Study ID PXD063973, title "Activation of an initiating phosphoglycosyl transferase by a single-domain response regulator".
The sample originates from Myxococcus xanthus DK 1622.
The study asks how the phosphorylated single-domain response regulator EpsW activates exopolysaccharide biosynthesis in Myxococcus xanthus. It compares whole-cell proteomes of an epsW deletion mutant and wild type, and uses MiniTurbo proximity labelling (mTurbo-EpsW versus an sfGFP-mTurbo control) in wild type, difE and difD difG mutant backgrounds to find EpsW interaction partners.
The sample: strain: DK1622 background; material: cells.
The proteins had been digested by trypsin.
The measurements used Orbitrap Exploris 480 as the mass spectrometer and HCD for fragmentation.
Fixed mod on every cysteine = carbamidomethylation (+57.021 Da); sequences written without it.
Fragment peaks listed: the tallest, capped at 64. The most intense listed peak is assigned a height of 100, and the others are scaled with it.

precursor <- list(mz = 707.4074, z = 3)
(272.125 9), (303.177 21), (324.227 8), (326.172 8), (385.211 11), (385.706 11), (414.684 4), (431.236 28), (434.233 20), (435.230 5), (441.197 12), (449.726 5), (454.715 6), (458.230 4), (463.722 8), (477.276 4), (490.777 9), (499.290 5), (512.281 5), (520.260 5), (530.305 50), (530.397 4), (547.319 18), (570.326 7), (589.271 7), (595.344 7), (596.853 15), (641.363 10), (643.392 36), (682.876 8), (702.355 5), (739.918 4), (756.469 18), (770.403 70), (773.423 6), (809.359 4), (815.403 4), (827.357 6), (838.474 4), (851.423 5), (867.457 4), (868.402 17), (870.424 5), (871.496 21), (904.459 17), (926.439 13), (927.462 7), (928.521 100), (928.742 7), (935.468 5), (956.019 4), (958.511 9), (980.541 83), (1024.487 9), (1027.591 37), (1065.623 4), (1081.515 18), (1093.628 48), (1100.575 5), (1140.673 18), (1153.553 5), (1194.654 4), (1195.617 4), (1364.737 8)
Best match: KGAELAAEPILVGDLLVQGAR
Certainty: 0.99
Modified residues: none
Intensity explained: 73%
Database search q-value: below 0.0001
From protein: diacylglycerol O-acyltransferase (MXAN_1127, Q1DD86)
Protein positions: 194-214
Matched peaks: {"internal-AAE": 272.125, "y3+": 303.177, "internal-PIL": 324.227, "internal-AELA": 385.211, "b8++": 385.706, "y4+": 431.236, "b9++": 434.233, "b10++": 490.777, "b5+": 499.290, "y5+": 530.305, "b11++": 547.319, "b6+": 570.326, "internal-PILVGD": 595.344, "b12++": 596.853, "b7+": 641.363, "y6+": 643.392, "b14++": 682.876, "y7+": 756.469, "b8+": 770.403, "b9+": 867.457, "y8+": 871.496, "y9+": 928.521, "b10+": 980.541, "y10+": 1027.591, "b11+": 1093.628, "y11+": 1140.673, "b14+": 1364.737}